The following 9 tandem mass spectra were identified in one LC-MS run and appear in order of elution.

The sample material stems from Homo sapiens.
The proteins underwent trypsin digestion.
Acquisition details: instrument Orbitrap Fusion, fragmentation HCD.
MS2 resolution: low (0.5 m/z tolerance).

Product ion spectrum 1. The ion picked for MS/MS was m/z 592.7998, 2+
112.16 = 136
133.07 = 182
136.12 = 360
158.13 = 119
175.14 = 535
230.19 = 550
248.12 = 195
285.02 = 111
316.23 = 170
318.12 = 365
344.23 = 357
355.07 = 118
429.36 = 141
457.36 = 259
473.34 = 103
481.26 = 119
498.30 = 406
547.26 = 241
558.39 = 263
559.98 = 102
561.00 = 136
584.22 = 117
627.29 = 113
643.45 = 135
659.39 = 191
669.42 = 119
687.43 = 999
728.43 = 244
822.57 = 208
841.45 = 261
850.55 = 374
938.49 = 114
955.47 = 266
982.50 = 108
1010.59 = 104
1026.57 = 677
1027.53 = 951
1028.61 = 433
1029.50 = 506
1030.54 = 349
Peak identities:
175.14  y1 +R
498.30  y3 +YC[Carbamidomethyl]
627.29  y4 +E
728.43  y5 +T
841.45  y6 +I
344.23  b1 +[TMT6plex]-N
457.36  b2 +I
558.39  b3 +T
687.43  b4 +E
850.55  b5 +Y
1010.59  b6 +C[Carbamidomethyl]
158.13  y1-NH3
481.26  y3-NH3
669.42  b4-H2O
316.23  a1
429.36  a2
982.50  a6
136.12  Y immonium
Interpretation: [TMT6plex]-NITEYC[Carbamidomethyl]R - near certain

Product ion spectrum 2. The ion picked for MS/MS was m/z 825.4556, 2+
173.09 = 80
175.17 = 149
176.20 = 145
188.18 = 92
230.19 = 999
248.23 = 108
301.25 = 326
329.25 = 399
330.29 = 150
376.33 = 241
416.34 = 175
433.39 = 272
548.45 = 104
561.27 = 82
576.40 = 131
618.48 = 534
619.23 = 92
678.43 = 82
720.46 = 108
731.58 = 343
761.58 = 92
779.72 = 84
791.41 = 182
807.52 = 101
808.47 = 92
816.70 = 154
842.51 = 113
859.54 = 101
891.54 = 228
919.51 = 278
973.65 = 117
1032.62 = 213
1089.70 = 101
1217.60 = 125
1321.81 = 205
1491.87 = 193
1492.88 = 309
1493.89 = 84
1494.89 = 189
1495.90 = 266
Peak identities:
376.33  y1 +K[TMT6plex]
433.39  y2 +G
618.48  y4 +GQ
731.58  y5 +L
859.54  y6 +Q
973.65  y7 +N
1321.81  y10 +SC[Carbamidomethyl]T
329.25  b1 +[TMT6plex]-V
416.34  b2 +S
576.40  b3 +C[Carbamidomethyl]
791.41  b5 +TN
919.51  b6 +Q
1032.62  b7 +L
1089.70  b8 +G
1217.60  b9 +Q
842.51  y6-NH3
301.25  a1
548.45  a3
891.54  a6
816.70  p-H2O²⁺
Interpretation: [TMT6plex]-VSC[Carbamidomethyl]TNQLGQGK[TMT6plex] - near certain

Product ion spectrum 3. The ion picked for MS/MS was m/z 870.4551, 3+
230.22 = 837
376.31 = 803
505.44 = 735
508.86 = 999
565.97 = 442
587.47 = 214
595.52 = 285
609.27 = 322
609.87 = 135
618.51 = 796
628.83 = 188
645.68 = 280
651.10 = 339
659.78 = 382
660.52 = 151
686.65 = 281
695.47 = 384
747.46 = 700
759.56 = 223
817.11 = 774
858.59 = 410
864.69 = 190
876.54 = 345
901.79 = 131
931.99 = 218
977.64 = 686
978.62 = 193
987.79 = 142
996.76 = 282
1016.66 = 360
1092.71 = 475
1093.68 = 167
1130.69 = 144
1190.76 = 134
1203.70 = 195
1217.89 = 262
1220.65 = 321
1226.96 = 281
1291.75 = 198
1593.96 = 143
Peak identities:
376.31  y1 +K[TMT6plex]
505.44  y2 +E
618.51  y3 +L
747.46  y4 +E
876.54  y5 +E
977.64  y6 +T
1092.71  y7 +D
1220.65  y8 +Q
1291.75  y9 +A
1593.96  y12 +NST
587.47  b1 +[TMT6plex]-K[TMT6plex]
901.79  b4 +QGE
1016.66  b5 +D
508.86  b5²⁺
1130.69  b6 +N
565.97  b6²⁺
1217.89  b7 +S
609.27  b7²⁺
659.78  b8²⁺ +T
695.47  b9²⁺ +A
759.56  b10²⁺ +Q
817.11  b11²⁺ +D
931.99  b13²⁺ +TE
996.76  b14²⁺ +E
1203.70  y8-NH3
651.10  b8-H2O²⁺
686.65  b9-H2O²⁺
987.79  b14-H2O²⁺
858.59  b12-H2O²⁺ or y5-H2O
864.69  p-H2O³⁺
978.62  y6 isotope
1093.68  y7 isotope
Interpretation: [TMT6plex]-K[TMT6plex]QGEDNSTAQDTEELEK[TMT6plex] - near certain

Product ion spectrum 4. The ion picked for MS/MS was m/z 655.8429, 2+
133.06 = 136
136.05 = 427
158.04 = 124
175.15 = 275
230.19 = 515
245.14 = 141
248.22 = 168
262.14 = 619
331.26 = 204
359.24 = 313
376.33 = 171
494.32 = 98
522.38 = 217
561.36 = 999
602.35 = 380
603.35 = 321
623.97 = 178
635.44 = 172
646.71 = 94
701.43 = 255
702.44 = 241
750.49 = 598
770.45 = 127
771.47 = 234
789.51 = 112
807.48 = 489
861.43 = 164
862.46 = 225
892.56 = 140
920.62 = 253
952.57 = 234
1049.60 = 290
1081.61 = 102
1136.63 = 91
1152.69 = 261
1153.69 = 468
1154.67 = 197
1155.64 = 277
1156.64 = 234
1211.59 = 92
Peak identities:
175.15  y1 +R
262.14  y2 +S
561.36  y5 +GLE
789.51  y7 +ID
952.57  y8 +Y
359.24  b1 +[TMT6plex]-E
522.38  b2 +Y
635.44  b3 +I
750.49  b4 +D
807.48  b5 +G
920.62  b6 +L
1049.60  b7 +E
1136.63  b8 +S
245.14  y2-NH3
771.47  y7-H2O
331.26  a1
494.32  a2
892.56  a6
646.71  p-H2O²⁺
136.05  Y immonium
Interpretation: [TMT6plex]-EYIDGLESR - near certain

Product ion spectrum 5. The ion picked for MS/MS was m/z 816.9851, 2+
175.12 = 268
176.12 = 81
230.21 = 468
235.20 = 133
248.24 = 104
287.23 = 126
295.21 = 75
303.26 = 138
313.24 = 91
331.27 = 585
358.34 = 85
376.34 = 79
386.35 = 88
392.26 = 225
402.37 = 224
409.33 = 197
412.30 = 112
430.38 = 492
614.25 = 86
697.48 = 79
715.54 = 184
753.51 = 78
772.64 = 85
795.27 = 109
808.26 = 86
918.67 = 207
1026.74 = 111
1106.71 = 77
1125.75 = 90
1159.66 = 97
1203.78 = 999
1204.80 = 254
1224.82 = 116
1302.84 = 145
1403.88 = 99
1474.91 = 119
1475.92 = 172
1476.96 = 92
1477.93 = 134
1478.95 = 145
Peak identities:
175.12  y1 +R
409.33  y3 +PH
918.67  y8
1106.71  y10 +ST
1203.78  y11 +P
1302.84  y12 +V
331.27  b1 +[TMT6plex]-T
430.38  b2 +V
715.54  b5 +PST
1026.74  b8 +PTL
1125.75  b9 +V
1224.82  b10 +V
295.21  y2-NH3
392.26  y3-NH3
412.30  b2-H2O
697.48  b5-H2O
303.26  a1
402.37  a2
808.26  p-H2O²⁺
1204.80  y11 isotope
Interpretation: [TMT6plex]-TVPSTPTLVVPHR - near certain

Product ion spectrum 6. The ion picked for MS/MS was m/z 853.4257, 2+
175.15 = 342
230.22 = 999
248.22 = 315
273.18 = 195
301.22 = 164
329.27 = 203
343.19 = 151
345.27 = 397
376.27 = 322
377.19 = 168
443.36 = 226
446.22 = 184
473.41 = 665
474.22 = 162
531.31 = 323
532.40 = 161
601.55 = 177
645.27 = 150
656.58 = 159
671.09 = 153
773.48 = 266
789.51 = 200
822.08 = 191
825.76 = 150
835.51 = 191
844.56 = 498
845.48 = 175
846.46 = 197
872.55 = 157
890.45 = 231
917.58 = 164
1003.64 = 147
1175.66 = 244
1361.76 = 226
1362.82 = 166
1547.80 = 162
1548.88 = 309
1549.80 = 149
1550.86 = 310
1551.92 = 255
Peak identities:
175.15  y1 +R
446.22  y4 +SLA
917.58  y8
1175.66  y10 +EE
1361.76  y12 +AD
345.27  b1 +[TMT6plex]-D
531.31  b3 +AD
789.51  b5 +EE
890.45  b6 +T
1003.64  b7 +L
872.55  b6-H2O
844.56  p-H2O²⁺
1362.82  y12 isotope
Interpretation: [TMT6plex]-DADEETLQESLAR - near certain

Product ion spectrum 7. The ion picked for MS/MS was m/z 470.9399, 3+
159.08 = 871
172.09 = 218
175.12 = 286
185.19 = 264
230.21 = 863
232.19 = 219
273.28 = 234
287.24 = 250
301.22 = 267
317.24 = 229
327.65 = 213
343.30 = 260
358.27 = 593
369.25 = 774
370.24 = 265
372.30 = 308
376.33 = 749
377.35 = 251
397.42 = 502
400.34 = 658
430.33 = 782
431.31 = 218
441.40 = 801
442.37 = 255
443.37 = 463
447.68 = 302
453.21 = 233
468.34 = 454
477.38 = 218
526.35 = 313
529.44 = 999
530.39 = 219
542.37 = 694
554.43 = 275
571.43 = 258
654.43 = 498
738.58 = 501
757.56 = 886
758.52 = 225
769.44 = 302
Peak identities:
175.12  y1 +R
232.19  y2 +G
369.25  y3 +H
185.19  y3²⁺
468.34  y4 +V
654.43  y5 +W
327.65  y5²⁺
769.44  y6 +D
317.24  b1 +[TMT6plex]-S
430.33  b2 +L
529.44  b3 +V
757.56  b5 +LD
159.08  W immonium
370.24  y3 isotope
431.31  b2 isotope
530.39  b3 isotope
758.52  b5 isotope
Interpretation: [TMT6plex]-SLVLDWVHGR - near certain

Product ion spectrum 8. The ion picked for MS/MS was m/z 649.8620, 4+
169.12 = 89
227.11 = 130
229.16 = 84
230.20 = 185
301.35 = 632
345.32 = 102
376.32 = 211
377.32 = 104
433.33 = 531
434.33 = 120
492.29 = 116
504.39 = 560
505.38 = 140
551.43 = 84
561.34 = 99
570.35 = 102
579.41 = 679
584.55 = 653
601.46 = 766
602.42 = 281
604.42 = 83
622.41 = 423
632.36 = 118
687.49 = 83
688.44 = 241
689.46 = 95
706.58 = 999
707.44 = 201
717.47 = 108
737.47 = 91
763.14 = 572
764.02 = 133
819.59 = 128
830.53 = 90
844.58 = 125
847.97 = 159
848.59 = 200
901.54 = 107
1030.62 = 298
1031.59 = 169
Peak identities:
376.32  y1 +K[TMT6plex]
433.33  y2 +G
504.39  y3 +A
601.46  y4 +P
301.35  y4²⁺
688.44  y5 +S
345.32  b1 +[TMT6plex]-D
717.47  b4 +EGW
830.53  b5 +L
901.54  b6 +A
1030.62  b7 +E
706.58  b10²⁺ +HML
763.14  b11²⁺ +I
819.59  b12²⁺ +L
847.97  b13²⁺ +G
584.55  b8²⁺ or y10-H2O²⁺
434.33  y2 isotope
505.38  y3 isotope
602.42  y4 isotope
689.46  y5 isotope
1031.59  b7 isotope
Interpretation: [TMT6plex]-DEGWLAEHMLILGITSPAGK[TMT6plex] - near certain

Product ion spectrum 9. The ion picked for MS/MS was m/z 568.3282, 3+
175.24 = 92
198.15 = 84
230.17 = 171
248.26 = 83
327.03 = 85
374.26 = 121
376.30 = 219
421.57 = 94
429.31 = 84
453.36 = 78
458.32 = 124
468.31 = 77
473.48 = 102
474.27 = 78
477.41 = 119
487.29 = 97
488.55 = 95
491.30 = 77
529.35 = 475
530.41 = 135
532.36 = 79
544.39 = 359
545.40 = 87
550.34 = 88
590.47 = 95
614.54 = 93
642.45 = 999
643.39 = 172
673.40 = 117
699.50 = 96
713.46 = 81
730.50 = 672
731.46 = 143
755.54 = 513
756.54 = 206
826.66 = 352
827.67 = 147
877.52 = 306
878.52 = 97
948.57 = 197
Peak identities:
175.24  y1 +R
374.26  y3 +AQ
544.39  y5 +GL
673.40  y6 +E
730.50  y7 +G
877.52  y8 +F
948.57  y9 +A
458.32  b2 +[TMT6plex]-VE
529.35  b3 +A
642.45  b4 +L
755.54  b5 +L
826.66  b6 +A
487.29  y4 or b7²⁺
614.54  y12-H2O²⁺ or a4
530.41  b3 isotope
545.40  y5 isotope
643.39  b4 isotope
731.46  y7 isotope
756.54  b5 isotope
827.67  b6 isotope
878.52  y8 isotope
Interpretation: [TMT6plex]-VEALLAFGEGLAQR - near certain